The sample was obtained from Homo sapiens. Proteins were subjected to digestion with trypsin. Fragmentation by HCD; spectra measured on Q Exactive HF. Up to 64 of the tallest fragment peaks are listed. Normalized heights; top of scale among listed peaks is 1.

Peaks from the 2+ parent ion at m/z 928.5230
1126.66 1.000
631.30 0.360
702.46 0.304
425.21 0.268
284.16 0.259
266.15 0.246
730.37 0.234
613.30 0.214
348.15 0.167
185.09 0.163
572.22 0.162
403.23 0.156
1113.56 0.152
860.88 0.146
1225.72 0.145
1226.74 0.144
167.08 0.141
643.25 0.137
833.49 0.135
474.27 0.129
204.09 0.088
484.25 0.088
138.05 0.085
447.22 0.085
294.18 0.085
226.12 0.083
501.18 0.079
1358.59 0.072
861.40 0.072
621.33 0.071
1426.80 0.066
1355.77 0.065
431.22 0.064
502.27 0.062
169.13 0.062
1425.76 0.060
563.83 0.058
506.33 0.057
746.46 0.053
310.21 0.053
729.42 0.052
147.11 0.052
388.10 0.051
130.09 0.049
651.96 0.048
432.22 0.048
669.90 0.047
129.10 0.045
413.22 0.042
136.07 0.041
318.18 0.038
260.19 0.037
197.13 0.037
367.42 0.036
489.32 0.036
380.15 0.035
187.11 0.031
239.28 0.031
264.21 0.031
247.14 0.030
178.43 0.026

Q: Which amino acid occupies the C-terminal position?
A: Lysine, written K.

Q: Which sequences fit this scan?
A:
* PSVFAEVPQAQPVLVFK 99%

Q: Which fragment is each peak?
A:
* 129.10 = y1-H2O
* 130.09 = y1-NH3
* 147.11 = y1
* 167.08 = b2-H2O
* 169.13 = int. VP-CO
* 185.09 = b2
* 187.11 = int. SV
* 197.13 = int. VP
* 226.12 = int. PQ
* 247.14 = int. VF
* 266.15 = b3-H2O
* 284.16 = b3
* 294.18 = y2
* 310.21 = int. PVL
* 318.18 = int. VFA
* 348.15 = int. FAE
* 403.23 = a4
* 413.22 = b4-H2O
* 425.21 = int. PQAQ
* 431.22 = b4
* 447.22 = int. VFAE
* 474.27 = a5
* 484.25 = b5-H2O
* 502.27 = b5
* 506.33 = y4
* 563.83 = y10^2
* 613.30 = b6-H2O
* 621.33 = int. PQAQPV
* 631.30 = b6
* 702.46 = y6
* 730.37 = b7
* 1126.66 = y10
* 1225.72 = y11

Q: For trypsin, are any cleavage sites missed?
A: Zero missed sites.

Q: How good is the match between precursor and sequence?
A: Against the calculated m/z of 928.5195, the error is +3.8 ppm.